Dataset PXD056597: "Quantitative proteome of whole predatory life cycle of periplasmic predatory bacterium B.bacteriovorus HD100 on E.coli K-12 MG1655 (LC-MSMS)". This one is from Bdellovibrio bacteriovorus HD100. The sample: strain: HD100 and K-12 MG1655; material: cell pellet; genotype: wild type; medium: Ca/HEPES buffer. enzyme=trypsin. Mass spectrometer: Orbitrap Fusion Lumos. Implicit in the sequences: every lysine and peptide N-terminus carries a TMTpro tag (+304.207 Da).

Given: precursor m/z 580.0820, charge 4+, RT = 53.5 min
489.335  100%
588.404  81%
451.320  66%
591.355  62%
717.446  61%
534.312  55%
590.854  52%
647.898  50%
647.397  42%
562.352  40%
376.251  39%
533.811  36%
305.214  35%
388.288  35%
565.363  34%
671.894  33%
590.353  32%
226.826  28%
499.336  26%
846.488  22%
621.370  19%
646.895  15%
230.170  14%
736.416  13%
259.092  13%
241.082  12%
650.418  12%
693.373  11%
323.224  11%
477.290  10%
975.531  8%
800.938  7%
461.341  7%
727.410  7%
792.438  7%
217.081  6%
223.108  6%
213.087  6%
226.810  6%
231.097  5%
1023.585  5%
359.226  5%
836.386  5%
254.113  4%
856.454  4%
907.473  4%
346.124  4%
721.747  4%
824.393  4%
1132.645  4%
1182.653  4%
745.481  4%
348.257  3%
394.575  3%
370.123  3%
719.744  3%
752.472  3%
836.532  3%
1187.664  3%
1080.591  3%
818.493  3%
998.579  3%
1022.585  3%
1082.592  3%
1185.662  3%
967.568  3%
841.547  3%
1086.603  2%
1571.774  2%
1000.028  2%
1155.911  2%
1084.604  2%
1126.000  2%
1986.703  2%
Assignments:
m/z 213.09: int ET-H2O
m/z 217.08: int TD
m/z 231.10: int ET
m/z 241.08: int EE-H2O
m/z 259.09: int EE
m/z 305.21: whole tag
m/z 346.12: int ETD
m/z 348.26: a1+
m/z 376.25: b1+
m/z 451.32: y1+
m/z 461.34: a2+
m/z 489.34: b2+
m/z 499.34: y3++
m/z 562.35: int EK
m/z 565.36: y2+
m/z 588.40: b3+
m/z 621.37: y5++
m/z 671.89: y6++
m/z 717.45: b4+
m/z 727.41: y7-H2O++
m/z 736.42: y7++
m/z 800.94: y8++
m/z 818.49: a5+
m/z 846.49: b5+
m/z 856.45: y9-H2O++
m/z 975.53: b6+
Best candidate: ALVEEETDEKNK (prob. 99%)
Modifications: only the fixed ones
Monoisotopic mass: 2316.2994 Da
Precursor mass error: -0.2 ppm
Intensity explained: 53%
Bonds covered: 10 of 11
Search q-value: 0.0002
Organism: Bdellovibrio bacteriovorus
Measured neutral mass: 2316.299 Da